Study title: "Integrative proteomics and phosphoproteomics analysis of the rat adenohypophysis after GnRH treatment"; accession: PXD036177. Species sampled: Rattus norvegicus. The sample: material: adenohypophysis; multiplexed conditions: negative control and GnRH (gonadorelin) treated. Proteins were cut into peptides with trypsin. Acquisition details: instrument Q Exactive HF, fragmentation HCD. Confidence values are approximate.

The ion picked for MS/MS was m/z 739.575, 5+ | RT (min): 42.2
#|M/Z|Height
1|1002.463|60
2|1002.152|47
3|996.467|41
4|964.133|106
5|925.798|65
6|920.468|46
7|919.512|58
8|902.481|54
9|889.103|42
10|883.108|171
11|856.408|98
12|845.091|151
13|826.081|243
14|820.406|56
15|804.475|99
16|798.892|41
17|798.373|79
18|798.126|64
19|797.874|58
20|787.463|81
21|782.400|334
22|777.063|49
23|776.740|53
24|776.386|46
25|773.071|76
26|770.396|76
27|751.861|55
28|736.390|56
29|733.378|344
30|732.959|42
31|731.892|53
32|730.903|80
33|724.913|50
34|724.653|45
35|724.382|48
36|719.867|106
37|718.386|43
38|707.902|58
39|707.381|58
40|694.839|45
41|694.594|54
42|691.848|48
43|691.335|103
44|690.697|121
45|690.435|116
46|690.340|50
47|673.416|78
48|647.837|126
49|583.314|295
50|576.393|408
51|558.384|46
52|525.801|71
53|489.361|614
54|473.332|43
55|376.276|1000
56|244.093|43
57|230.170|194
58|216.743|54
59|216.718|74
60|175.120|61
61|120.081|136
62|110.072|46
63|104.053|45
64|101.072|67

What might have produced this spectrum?
(+229.16)-RFEFIQDESGTGDK(+229.16)EFMGNQDNNSLK(+229.16)
Certainty: near certain

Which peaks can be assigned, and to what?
{"y1 +K(+229.16)": 376.276, "y2 +L": 489.361, "y3 +S": 576.393, "y4 +N": 690.435, "y5 +N": 804.475, "y6 +D": 919.512, "b6(2+)": 525.801, "b7(2+) +D": 583.314, "b8(2+) +E": 647.837, "b10(2+) +SG": 719.867, "b11(2+) +T": 770.396, "b12(2+) +G": 798.892, "b13(2+) +D": 856.408, "b15(3+) +K(+229.16)E": 733.378, "b16(3+) +F": 782.400, "b17(3+) +M": 826.081, "b18(3+) +G": 845.091, "b19(3+) +N": 883.108, "b20(3+) +Q": 925.798, "b21(3+) +D": 964.133, "b22(3+) +N": 1002.152, "y3-H2O": 558.384, "y4-NH3": 673.416, "y5-NH3": 787.463, "y6-NH3": 902.481, "int. QD": 244.093, "imm. Q": 101.072, "imm. M": 104.053, "imm. F": 120.081, "intact tag": 230.170}

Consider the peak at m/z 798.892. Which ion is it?
m/z 798.892 is due to b12(2+), that is, the first 12 residues (RFEFIQDESGTG), charge 2+.

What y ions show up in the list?
y1, y2, y3, y4, y5 and y6.

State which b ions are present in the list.
b6, b7, b8, b10, b11, b12, b13, b15, b16, b17, b18, b19, b20, b21 and b22.

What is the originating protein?
Lactadherin (Mfge8, P70490), residues 209 to 234.